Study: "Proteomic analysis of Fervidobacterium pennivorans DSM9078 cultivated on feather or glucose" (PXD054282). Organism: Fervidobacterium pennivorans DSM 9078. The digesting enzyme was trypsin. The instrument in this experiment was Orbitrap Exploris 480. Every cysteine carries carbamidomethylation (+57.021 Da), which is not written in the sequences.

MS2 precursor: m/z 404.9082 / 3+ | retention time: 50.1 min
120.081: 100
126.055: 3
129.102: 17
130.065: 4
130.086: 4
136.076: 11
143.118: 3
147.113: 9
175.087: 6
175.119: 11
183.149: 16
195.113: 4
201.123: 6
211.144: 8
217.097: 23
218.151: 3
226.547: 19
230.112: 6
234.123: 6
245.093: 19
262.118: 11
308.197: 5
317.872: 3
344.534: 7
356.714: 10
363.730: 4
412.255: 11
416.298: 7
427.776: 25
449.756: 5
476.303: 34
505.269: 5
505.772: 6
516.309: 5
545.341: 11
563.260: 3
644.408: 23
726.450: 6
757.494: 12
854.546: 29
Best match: FNPPIVELRK (confident)
Calculated mass: 1211.7026 Da | Matched intensity: 69% | Protein: Dehydrogenase (Ferpe_2053, H9UF06) | Location: 136-145
Peak annotations: imm F = 120.081, y1-H2O = 129.102, y1-NH3 = 130.086, y1 = 147.113, internal PI-CO = 183.149, internal PP = 195.113, internal PI = 211.144, a2 = 234.123, b2-NH3 = 245.093, b2 = 262.118, internal PPI = 308.197, y8+++ = 317.872, y3 = 416.298, y7++ = 427.776, y8++ = 476.303, y4 = 545.341, y5 = 644.408, y6 = 757.494, y7 = 854.546